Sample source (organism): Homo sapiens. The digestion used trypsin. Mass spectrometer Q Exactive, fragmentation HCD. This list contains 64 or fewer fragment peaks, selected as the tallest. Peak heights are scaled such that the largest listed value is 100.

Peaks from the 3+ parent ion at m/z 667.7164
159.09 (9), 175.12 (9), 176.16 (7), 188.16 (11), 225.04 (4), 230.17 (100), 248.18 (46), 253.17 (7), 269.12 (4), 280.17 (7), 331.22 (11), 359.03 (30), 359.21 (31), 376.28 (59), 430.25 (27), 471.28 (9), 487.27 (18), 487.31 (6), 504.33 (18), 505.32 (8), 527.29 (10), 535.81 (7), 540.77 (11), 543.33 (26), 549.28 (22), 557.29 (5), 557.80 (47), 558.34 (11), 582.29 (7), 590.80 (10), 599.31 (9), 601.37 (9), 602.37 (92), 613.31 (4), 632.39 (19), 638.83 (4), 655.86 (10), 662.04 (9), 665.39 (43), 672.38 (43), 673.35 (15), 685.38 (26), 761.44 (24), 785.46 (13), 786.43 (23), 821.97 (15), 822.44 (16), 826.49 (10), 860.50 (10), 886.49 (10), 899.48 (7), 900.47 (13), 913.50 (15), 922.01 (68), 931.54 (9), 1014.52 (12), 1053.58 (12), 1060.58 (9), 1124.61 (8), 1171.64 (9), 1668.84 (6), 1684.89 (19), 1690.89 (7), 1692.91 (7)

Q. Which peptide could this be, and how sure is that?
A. [TMT6plex]-EAIELREAVEQQK[TMT6plex]
Probability correct: 0.99
Also possible: none

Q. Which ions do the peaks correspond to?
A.
  230.17 tag ion
  331.22 a1
  359.21 b1
  376.28 y1
  430.25 b2
  471.28 b6(2+)
  487.31 y2-NH3
  504.33 y2
  527.29 b7-NH3(2+)
  535.81 b7(2+)
  543.33 b3
  632.39 y3
  662.04 parent-NH3(3+)
  665.39 y9(2+)
  672.38 b4
  685.38 b10(2+)
  761.44 y4
  785.46 b5
  821.97 y12(2+)
  860.50 y5
  931.54 y6
  1053.58 b7-NH3
  1060.58 y7
  1124.61 b8-NH3

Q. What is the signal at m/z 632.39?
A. At m/z 632.39: y3, corresponding to the last 3 residues (QQK), charge 1+.

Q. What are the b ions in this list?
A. b1, b2, b3, b4, b5, b6, b7 and b10.